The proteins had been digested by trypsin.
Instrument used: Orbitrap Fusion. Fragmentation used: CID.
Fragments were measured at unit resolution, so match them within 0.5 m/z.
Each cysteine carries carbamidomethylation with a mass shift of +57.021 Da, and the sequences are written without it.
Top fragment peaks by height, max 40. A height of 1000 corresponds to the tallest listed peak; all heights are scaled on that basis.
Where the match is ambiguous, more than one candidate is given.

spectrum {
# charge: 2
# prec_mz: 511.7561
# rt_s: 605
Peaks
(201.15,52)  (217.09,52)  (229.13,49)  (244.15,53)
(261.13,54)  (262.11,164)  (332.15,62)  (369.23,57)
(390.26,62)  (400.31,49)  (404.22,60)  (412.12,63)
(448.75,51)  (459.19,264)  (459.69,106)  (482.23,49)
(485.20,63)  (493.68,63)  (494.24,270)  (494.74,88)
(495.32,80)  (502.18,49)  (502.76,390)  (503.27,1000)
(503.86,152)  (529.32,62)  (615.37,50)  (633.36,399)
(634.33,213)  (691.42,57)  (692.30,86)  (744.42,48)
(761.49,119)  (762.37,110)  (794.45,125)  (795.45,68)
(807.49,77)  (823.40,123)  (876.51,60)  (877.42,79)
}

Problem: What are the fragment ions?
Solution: 261.13 [y2]; 262.11 [b2]; 332.15 [y3]; 390.26 [b3]; 502.76 [precursor-H2O++]; 615.37 [y6-H2O]; 633.36 [y6]; 634.33 [y6 13C]; 691.42 [b6]; 761.49 [y7]; 876.51 [b8]

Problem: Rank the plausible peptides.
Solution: CTKPGFANK, 98%

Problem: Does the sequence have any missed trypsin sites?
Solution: No missed sites.